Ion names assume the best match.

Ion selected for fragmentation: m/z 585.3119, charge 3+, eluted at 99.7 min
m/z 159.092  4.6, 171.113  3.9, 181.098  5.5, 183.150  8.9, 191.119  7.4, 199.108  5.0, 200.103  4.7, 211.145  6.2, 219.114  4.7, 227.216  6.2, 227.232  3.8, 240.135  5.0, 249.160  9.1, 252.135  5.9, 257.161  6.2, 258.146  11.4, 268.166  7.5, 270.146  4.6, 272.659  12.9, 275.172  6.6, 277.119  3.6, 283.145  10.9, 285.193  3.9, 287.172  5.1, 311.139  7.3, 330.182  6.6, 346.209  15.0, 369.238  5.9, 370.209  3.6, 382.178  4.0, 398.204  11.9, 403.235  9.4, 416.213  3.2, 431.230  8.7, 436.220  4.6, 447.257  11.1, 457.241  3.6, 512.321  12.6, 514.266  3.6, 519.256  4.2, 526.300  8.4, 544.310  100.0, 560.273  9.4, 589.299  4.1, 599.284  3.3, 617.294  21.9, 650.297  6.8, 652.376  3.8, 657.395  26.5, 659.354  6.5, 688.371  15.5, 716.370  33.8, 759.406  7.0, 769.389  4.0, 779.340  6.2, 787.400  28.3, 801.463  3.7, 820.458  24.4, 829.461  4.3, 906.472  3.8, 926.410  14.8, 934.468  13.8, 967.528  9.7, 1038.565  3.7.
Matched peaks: y2 +QK 275.172 | y3 +A 346.209 | y4 +T 447.257 | y5 +P 544.310 | y5^2 272.659 | y6 +L 657.395 | y7 +Y 820.458 | y8 +F 967.528 | y9 +A 1038.565 | b2 +PL 211.145 | b3 +G 268.166 | b4 +Y 431.230 | b5 +E 560.273 | b6 +G 617.294 | b8 +VA 787.400 | b9 +F 934.468 | y2-H2O 257.161 | y2-NH3 258.146 | y5-H2O 526.300 | b6-H2O 599.284 | b8-H2O 769.389 | a2 183.150 | a4 403.235 | a6 589.299 | a8 759.406 | a9 906.472 | int LG 171.113 | int PT-H2O 181.098 | int AF-CO 191.119 | int PT 199.108 | int AQ 200.103 | int AF 219.114 | int PTA-H2O 252.135 | int PTA 270.146 | int FY-CO 283.145 | int FY 311.139 | int AFY 382.178 | int PTAQ 398.204
Rank 1: PLGYEGVAFYLPTAQK (0.99)
Modifications: none
Chemical formula: C84H124N18O23
Mass error: +3.0 ppm
Cleavages seen: 13 of 15
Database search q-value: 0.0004
Protein's organism: Danio rerio
Precursor neutral mass: 1752.914 Da
Stretches of unproven order: P1-L2, Q15-K16

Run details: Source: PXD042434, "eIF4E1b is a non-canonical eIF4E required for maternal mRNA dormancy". The material is from Danio rerio. Cleaved with trypsin. Fragmented by HCD.